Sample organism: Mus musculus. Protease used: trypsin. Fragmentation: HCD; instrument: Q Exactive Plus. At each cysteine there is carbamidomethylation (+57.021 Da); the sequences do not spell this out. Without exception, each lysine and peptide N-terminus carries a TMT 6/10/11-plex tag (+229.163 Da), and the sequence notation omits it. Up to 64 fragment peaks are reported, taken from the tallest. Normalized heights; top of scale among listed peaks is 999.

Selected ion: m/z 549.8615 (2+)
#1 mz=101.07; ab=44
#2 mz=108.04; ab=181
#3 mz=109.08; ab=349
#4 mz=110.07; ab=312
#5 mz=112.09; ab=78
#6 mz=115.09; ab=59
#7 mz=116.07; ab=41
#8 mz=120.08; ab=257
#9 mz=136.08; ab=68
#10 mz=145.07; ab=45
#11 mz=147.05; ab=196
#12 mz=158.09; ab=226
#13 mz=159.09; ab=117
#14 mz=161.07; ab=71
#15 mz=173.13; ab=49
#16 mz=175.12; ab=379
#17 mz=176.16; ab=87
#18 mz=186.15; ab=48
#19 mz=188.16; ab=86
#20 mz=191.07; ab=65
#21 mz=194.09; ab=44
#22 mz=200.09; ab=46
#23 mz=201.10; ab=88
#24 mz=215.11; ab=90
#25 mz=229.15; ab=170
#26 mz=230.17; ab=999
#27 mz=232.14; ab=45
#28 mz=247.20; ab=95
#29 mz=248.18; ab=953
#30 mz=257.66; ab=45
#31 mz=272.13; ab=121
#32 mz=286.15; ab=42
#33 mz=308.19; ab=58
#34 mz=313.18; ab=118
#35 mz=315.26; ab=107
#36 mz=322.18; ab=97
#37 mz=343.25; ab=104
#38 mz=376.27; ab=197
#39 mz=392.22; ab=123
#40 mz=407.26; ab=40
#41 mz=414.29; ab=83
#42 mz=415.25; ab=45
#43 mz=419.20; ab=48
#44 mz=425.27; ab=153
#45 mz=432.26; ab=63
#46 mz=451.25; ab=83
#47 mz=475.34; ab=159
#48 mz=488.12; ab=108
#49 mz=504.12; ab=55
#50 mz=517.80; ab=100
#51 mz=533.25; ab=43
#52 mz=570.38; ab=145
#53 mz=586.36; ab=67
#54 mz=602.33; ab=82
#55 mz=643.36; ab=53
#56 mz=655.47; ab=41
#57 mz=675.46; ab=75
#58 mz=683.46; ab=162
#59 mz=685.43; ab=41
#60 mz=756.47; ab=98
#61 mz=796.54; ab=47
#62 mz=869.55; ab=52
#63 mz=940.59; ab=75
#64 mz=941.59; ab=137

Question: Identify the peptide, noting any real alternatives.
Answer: LAVGLIAGR
Probability correct: 0.99

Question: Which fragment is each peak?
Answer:
  175.12 y1
  232.14 y2
  586.36 y6
  685.43 y7
  756.47 y8
  343.25 b1
  414.29 b2
  570.38 b4
  683.46 b5
  796.54 b6
  158.09 y1-NH3
  215.11 y2-NH3
  286.15 y3-NH3
  315.26 a1
  655.47 a5
  112.09 imm R-NH3
  230.17 tag ion

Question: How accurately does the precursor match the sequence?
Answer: The deviation from the calculated m/z of 549.8635 is -3.6 ppm.

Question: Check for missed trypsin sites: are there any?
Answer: None were missed.

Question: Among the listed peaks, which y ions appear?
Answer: y1, y2, y6, y7 and y8.

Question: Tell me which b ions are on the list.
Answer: b1, b2, b4, b5 and b6.